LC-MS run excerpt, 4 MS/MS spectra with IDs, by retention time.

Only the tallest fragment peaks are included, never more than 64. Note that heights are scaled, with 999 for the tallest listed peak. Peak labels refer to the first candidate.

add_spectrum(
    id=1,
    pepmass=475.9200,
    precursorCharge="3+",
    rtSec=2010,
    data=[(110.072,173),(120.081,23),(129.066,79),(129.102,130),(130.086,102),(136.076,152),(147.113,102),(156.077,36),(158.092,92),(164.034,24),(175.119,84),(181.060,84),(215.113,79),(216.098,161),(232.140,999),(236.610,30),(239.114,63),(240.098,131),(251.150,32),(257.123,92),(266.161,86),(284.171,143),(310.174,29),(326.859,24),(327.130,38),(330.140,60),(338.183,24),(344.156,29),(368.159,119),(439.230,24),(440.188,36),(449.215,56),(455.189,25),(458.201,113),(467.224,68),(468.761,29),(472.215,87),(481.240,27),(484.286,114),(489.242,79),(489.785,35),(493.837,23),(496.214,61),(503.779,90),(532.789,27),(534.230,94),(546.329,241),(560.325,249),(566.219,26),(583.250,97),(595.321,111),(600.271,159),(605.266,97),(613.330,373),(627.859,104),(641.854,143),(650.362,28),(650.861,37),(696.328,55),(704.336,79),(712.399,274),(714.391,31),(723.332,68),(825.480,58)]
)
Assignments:
| m/z | ion |
|---|---|
| 147.11 | y1 |
| 284.17 | y2 |
| 484.29 | y4 |
| 613.33 | y5 |
| 712.40 | y6 |
| 825.48 | y7 |
| 216.10 | b2 |
| 344.16 | b3 |
| 472.22 | b4 |
| 600.27 | b5 |
| 129.10 | y1-H2O |
| 130.09 | y1-NH3 |
| 266.16 | y2-H2O |
| 595.32 | y5-H2O |
| 468.76 | y8-NH3^2 |
| 532.79 | y9-NH3^2 |
| 327.13 | b3-NH3 |
| 455.19 | b4-NH3 |
| 583.25 | b5-NH3 |
| 696.33 | b6-NH3 |
| 338.18 | int SLH |
| 467.22 | int ESLH |
| 110.07 | H immonium |
Top candidate: SQQQQLVESLHK selected as M+1, probability 90%

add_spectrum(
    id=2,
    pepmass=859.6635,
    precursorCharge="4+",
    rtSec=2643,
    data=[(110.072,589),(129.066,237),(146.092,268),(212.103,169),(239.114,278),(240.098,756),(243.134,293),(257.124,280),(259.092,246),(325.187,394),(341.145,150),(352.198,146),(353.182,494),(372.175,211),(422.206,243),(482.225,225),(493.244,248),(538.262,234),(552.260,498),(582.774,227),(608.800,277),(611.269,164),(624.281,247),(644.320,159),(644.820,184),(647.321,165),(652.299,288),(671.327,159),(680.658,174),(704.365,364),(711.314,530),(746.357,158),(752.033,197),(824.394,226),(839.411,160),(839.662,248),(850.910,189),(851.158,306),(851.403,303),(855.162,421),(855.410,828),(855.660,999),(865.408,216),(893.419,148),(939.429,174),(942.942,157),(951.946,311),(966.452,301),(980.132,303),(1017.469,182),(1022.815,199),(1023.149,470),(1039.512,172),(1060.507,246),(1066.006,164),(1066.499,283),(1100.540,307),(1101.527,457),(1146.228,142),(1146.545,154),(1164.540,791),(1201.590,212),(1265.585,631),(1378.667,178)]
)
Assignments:
| m/z | ion |
|---|---|
| 422.21 | y3 |
| 493.24 | y4 |
| 624.28 | y5 |
| 711.31 | y6 |
| 824.39 | y7 |
| 939.43 | y8 |
| 1164.54 | y10 |
| 582.77 | y10^2 |
| 1265.59 | y11 |
| 1378.67 | y12 |
| 1066.01 | y19^2 |
| 1101.53 | y20^2 |
| 1022.82 | y27^3 |
| 1060.51 | y28^3 |
| 257.12 | b2 |
| 647.32 | y6-CH4SO |
| 1100.54 | y10-CH4SO |
| 1201.59 | y11-CH4SO |
| 942.94 | y17-NH3^2 |
| 239.11 | b2-H2O |
| 240.10 | b2-NH3 |
| 352.20 | b3-H2O |
| 353.18 | b3-NH3 |
| 482.23 | b4-NH3 |
| 611.27 | b5-NH3 |
| 966.45 | b8-H2O |
| 552.26 | b9-H2O^2 |
| 608.80 | b10-H2O^2 |
| 644.32 | b11-H2O^2 |
| 644.82 | b11-NH3^2 |
| 851.40 | b15-H2O^2 |
| 951.95 | b17-H2O^2 |
| 855.16 | parent-H2O^4 |
| 855.41 | parent-NH3^4 |
| 243.13 | int IE |
| 259.09 | int EE |
| 341.15 | int PQD |
| 372.18 | int IEE |
| 110.07 | H immonium |
| 855.66 | parent-NH3^4 isotope |
| 1023.15 | y27^3 isotope |
| 1066.50 | y19^2 isotope |
Top candidate: QQIEELENHLATQANNSHITPQDLSMAM(+15.99)QK, probability 90%

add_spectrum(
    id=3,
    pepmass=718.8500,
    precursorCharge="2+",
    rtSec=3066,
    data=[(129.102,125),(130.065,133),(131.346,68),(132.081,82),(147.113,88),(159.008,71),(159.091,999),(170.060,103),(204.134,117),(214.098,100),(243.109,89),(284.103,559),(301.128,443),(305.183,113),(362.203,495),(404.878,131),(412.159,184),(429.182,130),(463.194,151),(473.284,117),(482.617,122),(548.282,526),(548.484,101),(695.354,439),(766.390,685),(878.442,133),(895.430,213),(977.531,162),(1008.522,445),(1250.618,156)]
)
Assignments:
| m/z | ion |
|---|---|
| 147.11 | y1 |
| 204.13 | y2 |
| 305.18 | y3 |
| 362.20 | y4 |
| 548.28 | y5 |
| 695.35 | y6 |
| 766.39 | y7 |
| 895.43 | y8 |
| 1008.52 | y9 |
| 1250.62 | y11 |
| 301.13 | b2 |
| 429.18 | b3 |
| 129.10 | y1-H2O |
| 284.10 | b2-NH3 |
| 412.16 | b3-NH3 |
| 243.11 | int NQ |
| 159.09 | W immonium |
Top candidate: WNQLQ(+0.98)AFWGTGK, probability 99%

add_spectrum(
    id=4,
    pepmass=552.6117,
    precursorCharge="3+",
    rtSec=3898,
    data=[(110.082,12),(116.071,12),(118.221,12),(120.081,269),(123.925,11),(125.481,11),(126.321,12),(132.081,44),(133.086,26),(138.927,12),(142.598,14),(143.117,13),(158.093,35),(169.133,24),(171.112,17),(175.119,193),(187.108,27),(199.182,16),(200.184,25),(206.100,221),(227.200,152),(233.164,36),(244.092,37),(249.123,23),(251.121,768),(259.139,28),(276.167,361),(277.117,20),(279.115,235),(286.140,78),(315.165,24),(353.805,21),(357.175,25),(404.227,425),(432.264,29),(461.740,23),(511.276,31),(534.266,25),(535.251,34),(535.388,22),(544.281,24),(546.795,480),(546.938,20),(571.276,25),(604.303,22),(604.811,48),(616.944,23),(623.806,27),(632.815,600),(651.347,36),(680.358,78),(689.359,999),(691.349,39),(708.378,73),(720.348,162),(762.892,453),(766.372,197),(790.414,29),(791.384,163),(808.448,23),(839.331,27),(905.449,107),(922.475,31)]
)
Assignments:
| m/z | ion |
|---|---|
| 175.12 | y1 |
| 432.26 | y3 |
| 708.38 | y5 |
| 404.23 | y6^2 |
| 922.48 | y7 |
| 461.74 | y7^2 |
| 511.28 | y8^2 |
| 546.80 | y9^2 |
| 604.30 | y10^2 |
| 632.82 | y11^2 |
| 689.36 | y12^2 |
| 762.89 | y13^2 |
| 279.12 | b2 |
| 158.09 | y1-NH3 |
| 544.28 | y4-NH3 |
| 691.35 | y5-NH3 |
| 790.41 | y6-NH3 |
| 905.45 | y7-NH3 |
| 623.81 | y11-H2O^2 |
| 680.36 | y12-H2O^2 |
| 251.12 | a2 |
| 546.94 | parent-NH3^3 |
| 143.12 | int LG-CO |
| 171.11 | int LG |
| 244.09 | int GDA |
| 249.12 | int FE-CO |
| 277.12 | int FE |
| 286.14 | int LGD |
| 357.18 | int LGDA |
| 534.27 | int FETR |
| 120.08 | F immonium |
Top candidate: MFLGDAVDVFETRR, probability 99%

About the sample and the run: Sample: Homo sapiens. Digestion: trypsin. Ion dissociation was performed by HCD.